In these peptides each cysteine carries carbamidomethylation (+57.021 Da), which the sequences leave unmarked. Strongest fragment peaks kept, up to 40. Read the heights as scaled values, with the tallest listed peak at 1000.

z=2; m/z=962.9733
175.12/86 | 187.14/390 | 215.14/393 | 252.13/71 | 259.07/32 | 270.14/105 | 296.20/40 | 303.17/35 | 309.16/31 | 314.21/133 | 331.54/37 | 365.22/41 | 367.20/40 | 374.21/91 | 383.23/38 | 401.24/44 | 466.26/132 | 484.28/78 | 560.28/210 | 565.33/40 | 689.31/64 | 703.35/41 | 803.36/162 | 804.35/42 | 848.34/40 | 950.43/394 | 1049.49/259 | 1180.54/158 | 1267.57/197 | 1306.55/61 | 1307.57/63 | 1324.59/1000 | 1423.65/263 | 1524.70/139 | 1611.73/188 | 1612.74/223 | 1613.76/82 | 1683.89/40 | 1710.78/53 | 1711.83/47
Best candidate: TLVSTVGSMVFNEGEAQR, probability 99%
PTMs: none | Elemental formula: C81H133N23O29S | Calculated mass: 1923.9360 Da | Precursor mass error: -2.1 ppm | Backbone bonds with an ion: 15 of 17 | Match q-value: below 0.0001 | Source protein: Ribosome-binding protein 1 (RRBP1, Q9P2E9) | Residues: 652-669 | Residues the ladder does not order: T1-L2, G14-E15
Interpreted peaks:
  175.12 y1
  303.17 y2
  374.21 y3
  560.28 y5
  689.31 y6
  803.36 y7
  950.43 y8
  1049.49 y9
  1180.54 y10
  1267.57 y11
  1324.59 y12
  1423.65 y13
  1524.70 y14
  1611.73 y15
  1710.78 y16
  215.14 b2
  314.21 b3
  401.24 b4
  1307.57 y12-NH3
  296.20 b3-H2O
  383.23 b4-H2O
  484.28 b5-H2O
  187.14 a2
  1612.74 y15 M+1

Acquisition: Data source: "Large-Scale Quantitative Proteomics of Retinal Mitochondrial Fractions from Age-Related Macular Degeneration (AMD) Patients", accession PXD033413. This sample is of Homo sapiens origin. Recorded for this sample: material: retinal pigment epithelium, organelle-enriched fraction; clinical group: no AMD (Minnesota Grading System stage 1). Proteins were cut into peptides with trypsin. Acquired on Orbitrap Fusion Lumos.